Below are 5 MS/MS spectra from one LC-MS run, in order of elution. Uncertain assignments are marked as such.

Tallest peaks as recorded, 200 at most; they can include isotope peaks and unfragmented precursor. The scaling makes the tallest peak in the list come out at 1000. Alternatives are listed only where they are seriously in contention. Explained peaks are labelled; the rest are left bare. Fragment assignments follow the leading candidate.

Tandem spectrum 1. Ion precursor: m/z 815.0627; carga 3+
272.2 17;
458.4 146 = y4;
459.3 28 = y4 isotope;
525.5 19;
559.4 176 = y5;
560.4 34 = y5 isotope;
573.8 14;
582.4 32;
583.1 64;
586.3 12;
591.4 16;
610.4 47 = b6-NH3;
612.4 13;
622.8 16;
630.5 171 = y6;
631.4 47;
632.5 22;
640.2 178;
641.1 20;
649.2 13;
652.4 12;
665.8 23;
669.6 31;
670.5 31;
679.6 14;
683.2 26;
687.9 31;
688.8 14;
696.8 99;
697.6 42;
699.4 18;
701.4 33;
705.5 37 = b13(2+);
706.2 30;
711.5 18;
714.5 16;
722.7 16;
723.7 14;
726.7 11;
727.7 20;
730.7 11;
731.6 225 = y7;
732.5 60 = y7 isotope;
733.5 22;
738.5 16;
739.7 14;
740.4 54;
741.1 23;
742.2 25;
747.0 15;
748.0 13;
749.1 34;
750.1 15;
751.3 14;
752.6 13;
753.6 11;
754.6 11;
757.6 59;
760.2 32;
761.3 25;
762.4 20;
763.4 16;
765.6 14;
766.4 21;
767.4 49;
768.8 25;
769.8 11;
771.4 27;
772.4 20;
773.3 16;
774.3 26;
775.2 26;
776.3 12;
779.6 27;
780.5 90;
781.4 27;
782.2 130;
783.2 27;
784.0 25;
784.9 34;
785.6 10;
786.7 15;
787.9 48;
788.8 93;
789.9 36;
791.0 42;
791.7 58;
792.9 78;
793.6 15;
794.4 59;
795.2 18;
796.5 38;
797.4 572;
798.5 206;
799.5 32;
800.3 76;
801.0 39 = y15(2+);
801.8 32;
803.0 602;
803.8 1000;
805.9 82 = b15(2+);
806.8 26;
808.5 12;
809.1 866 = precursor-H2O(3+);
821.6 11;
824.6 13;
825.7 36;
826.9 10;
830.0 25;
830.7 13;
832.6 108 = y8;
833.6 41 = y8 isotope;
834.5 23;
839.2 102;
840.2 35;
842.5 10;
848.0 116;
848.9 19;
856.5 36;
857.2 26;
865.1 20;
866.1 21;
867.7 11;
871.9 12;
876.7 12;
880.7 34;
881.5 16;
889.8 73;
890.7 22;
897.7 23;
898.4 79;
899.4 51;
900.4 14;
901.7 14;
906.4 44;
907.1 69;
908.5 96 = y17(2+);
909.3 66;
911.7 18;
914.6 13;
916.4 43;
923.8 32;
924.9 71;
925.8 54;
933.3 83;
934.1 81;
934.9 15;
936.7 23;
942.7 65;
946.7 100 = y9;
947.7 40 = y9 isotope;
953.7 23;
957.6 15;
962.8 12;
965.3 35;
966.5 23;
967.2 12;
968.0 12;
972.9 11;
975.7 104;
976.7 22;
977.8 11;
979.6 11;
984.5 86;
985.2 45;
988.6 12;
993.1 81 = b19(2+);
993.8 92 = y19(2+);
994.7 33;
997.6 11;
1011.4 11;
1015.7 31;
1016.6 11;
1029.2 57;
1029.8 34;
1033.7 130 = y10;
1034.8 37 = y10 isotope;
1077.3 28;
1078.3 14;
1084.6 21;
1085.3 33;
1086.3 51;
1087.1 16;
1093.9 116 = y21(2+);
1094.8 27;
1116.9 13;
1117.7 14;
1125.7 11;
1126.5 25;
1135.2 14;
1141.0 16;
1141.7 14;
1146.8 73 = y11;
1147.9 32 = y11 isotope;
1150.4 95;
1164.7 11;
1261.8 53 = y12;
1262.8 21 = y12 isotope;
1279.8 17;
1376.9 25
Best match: QKEAGLSQSHDDLSNTTATPSVR as its M+1 isotope, 75%; else Q[+0.9840]KEAGLSQSHDDLSNTTATPSVR, 10%
Deamidation and a 13C precursor both add about 1 Da.

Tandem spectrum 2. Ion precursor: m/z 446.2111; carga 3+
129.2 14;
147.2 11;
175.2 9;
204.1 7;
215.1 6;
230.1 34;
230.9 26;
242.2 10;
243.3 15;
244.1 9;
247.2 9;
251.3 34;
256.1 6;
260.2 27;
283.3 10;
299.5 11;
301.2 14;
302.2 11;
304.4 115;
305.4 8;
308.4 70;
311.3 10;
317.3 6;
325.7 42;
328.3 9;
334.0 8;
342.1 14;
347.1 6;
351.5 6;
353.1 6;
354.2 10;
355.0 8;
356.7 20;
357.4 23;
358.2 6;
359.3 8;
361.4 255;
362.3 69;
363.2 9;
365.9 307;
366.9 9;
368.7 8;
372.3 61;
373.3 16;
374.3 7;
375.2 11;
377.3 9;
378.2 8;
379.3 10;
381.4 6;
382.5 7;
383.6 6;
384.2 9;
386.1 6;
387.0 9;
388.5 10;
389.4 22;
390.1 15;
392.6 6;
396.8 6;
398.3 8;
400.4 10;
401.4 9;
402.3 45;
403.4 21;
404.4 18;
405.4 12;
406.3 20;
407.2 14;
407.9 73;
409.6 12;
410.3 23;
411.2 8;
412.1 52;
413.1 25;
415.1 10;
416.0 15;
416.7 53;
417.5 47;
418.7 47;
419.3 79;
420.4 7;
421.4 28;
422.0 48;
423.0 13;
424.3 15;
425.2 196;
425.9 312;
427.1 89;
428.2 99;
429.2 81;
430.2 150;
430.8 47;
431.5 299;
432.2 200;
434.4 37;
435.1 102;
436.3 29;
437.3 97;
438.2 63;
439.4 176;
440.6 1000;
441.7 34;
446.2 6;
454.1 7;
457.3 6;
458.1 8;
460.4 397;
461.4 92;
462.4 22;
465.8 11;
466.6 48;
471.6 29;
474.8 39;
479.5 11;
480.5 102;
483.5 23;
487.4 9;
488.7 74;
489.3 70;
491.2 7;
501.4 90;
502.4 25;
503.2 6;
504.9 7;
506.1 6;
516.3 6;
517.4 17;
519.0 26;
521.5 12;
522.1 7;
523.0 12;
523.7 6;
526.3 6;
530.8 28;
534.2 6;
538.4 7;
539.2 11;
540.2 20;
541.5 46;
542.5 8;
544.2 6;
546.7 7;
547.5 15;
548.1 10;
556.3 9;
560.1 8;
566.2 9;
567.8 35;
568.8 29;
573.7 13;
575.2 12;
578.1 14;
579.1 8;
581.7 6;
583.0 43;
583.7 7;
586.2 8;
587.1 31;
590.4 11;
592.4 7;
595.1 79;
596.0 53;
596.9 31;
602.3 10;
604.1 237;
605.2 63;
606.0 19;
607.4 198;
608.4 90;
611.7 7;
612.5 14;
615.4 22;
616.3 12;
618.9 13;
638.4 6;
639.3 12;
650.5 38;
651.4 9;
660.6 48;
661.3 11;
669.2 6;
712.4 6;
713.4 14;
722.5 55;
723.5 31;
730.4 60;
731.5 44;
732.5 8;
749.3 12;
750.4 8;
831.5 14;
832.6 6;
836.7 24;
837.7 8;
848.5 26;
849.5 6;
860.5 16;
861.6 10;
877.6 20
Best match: no confident match

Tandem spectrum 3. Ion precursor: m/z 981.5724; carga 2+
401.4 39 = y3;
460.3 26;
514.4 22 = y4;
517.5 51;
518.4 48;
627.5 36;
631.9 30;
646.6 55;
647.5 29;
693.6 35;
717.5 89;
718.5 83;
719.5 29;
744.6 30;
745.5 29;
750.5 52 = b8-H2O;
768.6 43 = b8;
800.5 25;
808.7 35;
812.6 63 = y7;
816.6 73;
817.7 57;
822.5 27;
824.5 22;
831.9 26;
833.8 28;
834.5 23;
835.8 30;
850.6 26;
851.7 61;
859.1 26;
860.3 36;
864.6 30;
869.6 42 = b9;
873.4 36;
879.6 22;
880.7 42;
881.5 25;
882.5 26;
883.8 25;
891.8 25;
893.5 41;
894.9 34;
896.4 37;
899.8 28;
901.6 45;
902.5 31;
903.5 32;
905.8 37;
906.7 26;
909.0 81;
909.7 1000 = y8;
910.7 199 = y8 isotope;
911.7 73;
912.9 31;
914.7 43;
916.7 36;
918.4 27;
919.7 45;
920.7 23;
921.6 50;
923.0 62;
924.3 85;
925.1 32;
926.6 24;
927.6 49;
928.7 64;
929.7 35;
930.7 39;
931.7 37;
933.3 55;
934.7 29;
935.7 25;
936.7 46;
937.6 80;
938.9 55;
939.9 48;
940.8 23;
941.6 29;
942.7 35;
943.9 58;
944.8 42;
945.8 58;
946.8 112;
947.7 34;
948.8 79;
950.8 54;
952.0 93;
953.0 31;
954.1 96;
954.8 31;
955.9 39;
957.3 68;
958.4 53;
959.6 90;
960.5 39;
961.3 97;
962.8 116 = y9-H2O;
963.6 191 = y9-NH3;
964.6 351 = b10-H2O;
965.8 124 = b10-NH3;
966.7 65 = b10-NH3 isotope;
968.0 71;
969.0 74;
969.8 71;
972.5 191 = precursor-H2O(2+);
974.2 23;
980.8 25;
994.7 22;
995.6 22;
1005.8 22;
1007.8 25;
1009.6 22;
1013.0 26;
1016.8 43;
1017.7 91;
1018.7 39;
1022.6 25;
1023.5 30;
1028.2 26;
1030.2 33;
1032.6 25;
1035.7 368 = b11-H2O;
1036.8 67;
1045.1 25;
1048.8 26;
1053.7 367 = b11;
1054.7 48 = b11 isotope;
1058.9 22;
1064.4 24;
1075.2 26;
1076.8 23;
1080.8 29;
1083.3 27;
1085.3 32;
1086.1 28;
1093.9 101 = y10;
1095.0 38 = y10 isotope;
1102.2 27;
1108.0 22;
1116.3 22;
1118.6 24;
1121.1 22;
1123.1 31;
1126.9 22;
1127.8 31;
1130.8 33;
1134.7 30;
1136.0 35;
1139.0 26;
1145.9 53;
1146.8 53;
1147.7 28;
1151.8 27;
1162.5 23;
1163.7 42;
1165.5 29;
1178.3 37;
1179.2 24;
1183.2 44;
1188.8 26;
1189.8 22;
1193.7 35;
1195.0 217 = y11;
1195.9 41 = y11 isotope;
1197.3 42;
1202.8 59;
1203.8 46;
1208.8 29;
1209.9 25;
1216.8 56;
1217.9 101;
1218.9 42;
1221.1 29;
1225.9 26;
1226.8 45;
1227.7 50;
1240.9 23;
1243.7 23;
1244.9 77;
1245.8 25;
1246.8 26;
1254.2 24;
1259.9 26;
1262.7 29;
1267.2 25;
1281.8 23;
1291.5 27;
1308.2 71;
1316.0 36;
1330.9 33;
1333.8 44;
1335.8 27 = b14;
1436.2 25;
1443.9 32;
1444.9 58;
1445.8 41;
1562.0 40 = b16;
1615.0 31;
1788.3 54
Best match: AATGPEQLTLAPGQLILIR, 99%
Modifications: none
Intensity explained: 35%
Backbone bonds with an ion: 7 of 18
From protein: Intersectin-1 (Itsn1, Q9Z0R4)
Cleavage: one end was not made by the enzyme

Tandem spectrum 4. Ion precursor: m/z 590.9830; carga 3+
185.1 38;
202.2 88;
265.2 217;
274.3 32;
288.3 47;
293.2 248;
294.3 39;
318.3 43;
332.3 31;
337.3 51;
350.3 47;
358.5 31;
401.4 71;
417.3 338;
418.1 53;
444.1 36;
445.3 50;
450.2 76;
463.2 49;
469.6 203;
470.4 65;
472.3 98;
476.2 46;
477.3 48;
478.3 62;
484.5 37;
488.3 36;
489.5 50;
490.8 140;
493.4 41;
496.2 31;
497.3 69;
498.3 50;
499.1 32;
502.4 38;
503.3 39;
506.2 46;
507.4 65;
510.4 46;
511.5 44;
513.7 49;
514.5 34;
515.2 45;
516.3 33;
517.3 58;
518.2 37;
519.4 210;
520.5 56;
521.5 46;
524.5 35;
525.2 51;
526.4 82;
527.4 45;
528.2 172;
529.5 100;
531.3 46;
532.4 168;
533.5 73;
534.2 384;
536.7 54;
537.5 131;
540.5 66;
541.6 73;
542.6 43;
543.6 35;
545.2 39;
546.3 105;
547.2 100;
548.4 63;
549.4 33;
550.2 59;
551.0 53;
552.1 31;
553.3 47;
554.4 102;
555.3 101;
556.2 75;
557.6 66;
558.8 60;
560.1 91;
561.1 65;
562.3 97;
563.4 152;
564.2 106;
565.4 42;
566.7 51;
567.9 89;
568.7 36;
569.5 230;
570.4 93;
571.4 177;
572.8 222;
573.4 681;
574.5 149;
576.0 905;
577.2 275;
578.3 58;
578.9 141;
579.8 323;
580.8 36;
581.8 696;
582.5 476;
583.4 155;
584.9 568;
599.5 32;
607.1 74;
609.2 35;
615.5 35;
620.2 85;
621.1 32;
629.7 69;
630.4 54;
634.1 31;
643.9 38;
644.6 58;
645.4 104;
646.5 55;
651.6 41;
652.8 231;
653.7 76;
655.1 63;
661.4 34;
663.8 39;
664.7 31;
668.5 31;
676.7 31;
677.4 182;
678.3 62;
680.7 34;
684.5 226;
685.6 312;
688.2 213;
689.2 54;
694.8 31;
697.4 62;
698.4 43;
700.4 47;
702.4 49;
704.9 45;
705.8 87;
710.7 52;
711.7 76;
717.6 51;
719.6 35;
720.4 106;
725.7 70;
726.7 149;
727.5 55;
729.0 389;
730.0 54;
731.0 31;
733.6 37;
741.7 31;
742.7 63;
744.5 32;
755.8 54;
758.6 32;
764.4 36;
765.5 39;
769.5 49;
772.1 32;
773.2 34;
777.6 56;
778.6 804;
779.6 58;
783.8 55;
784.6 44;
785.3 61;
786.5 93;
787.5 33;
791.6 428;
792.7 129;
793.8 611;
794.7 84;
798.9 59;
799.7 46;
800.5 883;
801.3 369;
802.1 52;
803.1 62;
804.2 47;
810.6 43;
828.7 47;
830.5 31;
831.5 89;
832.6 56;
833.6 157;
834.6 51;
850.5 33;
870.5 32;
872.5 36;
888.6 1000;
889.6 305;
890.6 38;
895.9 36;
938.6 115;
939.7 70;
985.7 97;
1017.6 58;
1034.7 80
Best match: no confident match

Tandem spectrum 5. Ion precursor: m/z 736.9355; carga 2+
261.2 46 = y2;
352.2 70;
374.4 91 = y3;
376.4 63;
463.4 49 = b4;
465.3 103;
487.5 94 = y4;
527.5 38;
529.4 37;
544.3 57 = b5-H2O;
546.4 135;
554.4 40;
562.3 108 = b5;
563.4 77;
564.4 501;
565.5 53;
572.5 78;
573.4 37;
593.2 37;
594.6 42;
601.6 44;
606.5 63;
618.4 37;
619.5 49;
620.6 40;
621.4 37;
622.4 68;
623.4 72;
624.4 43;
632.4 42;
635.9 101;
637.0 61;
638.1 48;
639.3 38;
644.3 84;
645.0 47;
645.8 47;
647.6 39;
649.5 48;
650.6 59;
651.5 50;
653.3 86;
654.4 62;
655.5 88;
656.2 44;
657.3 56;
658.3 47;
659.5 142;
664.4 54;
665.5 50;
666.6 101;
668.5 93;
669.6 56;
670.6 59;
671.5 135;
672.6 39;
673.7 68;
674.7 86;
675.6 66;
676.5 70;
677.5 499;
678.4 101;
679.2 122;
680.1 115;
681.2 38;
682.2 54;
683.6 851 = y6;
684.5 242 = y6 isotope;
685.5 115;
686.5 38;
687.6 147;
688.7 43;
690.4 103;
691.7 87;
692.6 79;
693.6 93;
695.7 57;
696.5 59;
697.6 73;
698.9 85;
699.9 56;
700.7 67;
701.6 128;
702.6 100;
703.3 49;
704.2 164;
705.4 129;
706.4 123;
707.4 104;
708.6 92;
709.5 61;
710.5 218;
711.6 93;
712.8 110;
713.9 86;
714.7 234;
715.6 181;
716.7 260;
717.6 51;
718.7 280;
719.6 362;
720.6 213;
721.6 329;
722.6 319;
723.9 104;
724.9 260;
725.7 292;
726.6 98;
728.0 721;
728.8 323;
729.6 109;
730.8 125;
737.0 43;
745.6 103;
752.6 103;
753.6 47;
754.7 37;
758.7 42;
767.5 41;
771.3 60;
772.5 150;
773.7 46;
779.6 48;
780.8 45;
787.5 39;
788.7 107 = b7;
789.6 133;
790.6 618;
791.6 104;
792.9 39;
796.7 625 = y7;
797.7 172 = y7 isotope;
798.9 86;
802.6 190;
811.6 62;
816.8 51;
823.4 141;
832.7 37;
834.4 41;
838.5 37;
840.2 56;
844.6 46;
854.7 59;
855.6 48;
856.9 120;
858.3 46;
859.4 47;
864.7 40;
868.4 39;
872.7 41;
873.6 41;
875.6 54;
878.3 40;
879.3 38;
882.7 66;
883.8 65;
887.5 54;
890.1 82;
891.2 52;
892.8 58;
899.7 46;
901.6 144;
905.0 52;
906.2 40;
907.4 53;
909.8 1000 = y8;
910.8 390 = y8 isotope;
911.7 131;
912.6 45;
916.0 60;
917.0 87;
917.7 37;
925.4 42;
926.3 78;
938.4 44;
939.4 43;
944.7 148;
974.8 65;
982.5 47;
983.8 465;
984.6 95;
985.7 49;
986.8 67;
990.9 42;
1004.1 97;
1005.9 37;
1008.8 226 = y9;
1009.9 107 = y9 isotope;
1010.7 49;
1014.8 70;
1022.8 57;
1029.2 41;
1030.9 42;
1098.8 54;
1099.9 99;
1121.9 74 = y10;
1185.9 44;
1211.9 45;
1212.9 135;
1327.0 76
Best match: DSM[+15.9949]LVLLPVLLNK as its M+2 isotope, 98%
Modifications: oxidation on M3
Intensity explained: 19%
Backbone bonds with an ion: 8 of 12
From protein: Syntaxin-binding protein 3 (Stxbp3, Q60770)

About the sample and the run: The sample originates from Mus musculus. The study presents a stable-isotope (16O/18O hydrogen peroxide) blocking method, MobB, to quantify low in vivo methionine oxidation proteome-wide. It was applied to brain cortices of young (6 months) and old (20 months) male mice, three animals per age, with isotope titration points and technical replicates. Experimental condition: strain: C57BL/6; material: brain cortex. Digested with trypsin. Instrument: Orbitrap Fusion Lumos; fragmentation: CID. Fragments were measured at unit resolution, so match them within 0.5 m/z.